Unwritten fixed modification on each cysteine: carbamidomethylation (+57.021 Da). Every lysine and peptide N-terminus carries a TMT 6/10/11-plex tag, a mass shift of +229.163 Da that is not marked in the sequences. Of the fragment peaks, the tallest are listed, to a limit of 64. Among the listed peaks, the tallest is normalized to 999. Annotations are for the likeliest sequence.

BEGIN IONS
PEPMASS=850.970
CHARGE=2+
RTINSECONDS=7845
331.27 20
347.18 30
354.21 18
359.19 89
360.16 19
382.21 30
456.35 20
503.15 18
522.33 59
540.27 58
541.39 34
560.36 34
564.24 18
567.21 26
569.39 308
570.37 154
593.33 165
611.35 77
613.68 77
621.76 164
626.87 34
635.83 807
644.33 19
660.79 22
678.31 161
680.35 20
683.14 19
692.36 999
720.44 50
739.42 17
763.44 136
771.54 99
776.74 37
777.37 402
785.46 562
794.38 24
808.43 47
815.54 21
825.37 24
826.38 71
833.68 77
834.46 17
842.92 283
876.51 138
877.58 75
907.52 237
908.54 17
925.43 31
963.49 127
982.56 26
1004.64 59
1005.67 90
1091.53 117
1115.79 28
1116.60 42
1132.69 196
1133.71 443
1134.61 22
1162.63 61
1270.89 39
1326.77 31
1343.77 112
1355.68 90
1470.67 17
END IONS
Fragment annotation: 825.37 -> y6, 359.19 -> b1, 456.35 -> b2, 763.44 -> b5, 876.51 -> b6, 1004.64 -> b7, 635.83 -> b9²⁺, 692.36 -> b10²⁺, 680.35 -> y5-NH3, 808.43 -> y6-NH3, 331.27 -> a1, 569.39 -> b3 or y4, 1132.69 -> b8 or y9, 842.92 -> parent-NH3²⁺, 360.16 -> b1 M+1, 877.58 -> b6 M+1
Candidates, best first:
1) EPLPPIQQHIWN 99%
Mods: only the fixed ones | Theoretical neutral mass: 1699.9249 Da | Explained intensity: 44% | Bond coverage: 7 of 11 | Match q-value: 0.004 | Protein match: X-ray repair cross-complementing protein 5 (XRCC5, P13010) | Location: 503-514 | Protein's organism: Homo sapiens | Measured neutral mass: 1699.925 Da

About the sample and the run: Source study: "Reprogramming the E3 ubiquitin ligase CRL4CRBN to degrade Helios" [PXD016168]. The sample was taken from Homo sapiens. Conditions of this sample: run type: fraction series; strain: Jurkat; material: cells; health: T-cell acute lymphoblastic leukemia cell line; time: 4 hours; tmt channels: vehicle (DMSO) x3, ALV1 1 µM, ALV2 1 µM; fraction: 22. Protease: trypsin. MS/MS on Orbitrap Fusion Lumos, fragmentation by CID. MS2 resolution: low (0.5 m/z tolerance).